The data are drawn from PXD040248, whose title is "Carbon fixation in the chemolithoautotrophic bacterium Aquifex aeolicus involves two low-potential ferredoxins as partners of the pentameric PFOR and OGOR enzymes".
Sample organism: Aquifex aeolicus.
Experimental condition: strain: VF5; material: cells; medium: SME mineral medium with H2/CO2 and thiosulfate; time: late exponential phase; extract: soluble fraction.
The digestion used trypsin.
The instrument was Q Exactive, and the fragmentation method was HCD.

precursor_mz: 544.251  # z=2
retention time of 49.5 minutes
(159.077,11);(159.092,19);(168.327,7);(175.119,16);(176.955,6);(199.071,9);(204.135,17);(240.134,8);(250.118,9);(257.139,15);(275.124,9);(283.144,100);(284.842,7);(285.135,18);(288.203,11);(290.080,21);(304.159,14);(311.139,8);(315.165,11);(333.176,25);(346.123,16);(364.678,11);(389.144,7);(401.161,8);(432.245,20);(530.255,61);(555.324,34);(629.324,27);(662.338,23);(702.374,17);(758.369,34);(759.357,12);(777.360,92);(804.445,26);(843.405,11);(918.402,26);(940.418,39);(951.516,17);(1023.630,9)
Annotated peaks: 283.144: a2 | 777.360: y6 | 940.418: y7 | 333.176: y2 | 662.338: y5 | 432.245: y3 | 346.123: DTE internal | 759.357: y6-H2O | 315.165: y2-H2O | 311.139: b2
Top hit: FYDTEVE[Carbamidomethyl]K
ID confidence: 55%
Alternative assignments: FYDTEVEK[Carbamidomethyl] 20%; anything else 25%
The doubt is over which residue is modified.
Observed mass: 1086.487 Da